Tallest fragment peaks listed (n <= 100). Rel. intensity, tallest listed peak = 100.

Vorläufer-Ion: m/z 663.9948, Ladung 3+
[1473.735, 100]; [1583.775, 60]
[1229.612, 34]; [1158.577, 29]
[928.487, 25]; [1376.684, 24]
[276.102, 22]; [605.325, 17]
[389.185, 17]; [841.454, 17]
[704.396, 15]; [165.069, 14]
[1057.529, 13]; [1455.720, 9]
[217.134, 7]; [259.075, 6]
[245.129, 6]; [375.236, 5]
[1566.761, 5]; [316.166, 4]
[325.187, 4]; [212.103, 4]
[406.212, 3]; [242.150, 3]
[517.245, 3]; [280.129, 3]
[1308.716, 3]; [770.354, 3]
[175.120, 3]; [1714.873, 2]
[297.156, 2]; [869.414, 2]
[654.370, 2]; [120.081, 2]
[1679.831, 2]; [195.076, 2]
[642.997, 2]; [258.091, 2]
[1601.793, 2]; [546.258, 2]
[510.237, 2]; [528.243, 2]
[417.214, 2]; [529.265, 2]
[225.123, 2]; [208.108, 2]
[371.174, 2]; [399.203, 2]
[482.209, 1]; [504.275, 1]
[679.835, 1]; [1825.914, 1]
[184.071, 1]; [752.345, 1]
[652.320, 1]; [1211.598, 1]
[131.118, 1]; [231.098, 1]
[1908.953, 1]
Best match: M[+15.9949]QLQPFATESHVTESLR
Chance of being right: 0.99
Modifications: oxidation on M1
Calculated monoisotopic mass: 1988.9626 Da
Precursor mass error: -0.0 ppm
Share of listed intensity explained: 88%
Cleavages seen: 14 of 16
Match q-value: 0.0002
Precursor neutral mass: 1988.963 Da
Fragment annotation: 175.120 is y1; 375.236 is y3; 504.275 is y4; 605.325 is y5; 704.396 is y6; 841.454 is y7; 928.487 is y8; 1057.529 is y9; 529.265 is y9++; 1158.577 is y10; 1229.612 is y11; 1376.684 is y12; 1473.735 is y13; 1601.793 is y14; 1714.873 is y15; 276.102 is b2; 389.185 is b3; 517.245 is b4; 1211.598 is y11-H2O; 679.835 is y12-H2O++; 1455.720 is y13-H2O; 1583.775 is y14-H2O; 1825.914 is y16-NH3; 212.103 is b2-CH4SO; 258.091 is b2-H2O; 259.075 is b2-NH3; 325.187 is b3-CH4SO; 371.174 is b3-H2O; 217.134 is PF-CO internal; 231.098 is TE internal; 242.150 is QL internal; 245.129 is PF internal; 316.166 is PFA internal; 417.214 is PFAT internal; 546.258 is PFATE internal; 120.081 is Imm-F

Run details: Species listed for the study: Spodoptera frugiperda and Trichoplusia ni. Sample conditions: strain: High Five; material: cells; extract: tryptic peptides, high pH reversed-phase prefractionated; method: MaxQuant Andromeda peak list, HCD FTMS. The proteins underwent trypsin digestion. Fragment peaks have been charge-reduced to 1+ wherever their charge could be determined.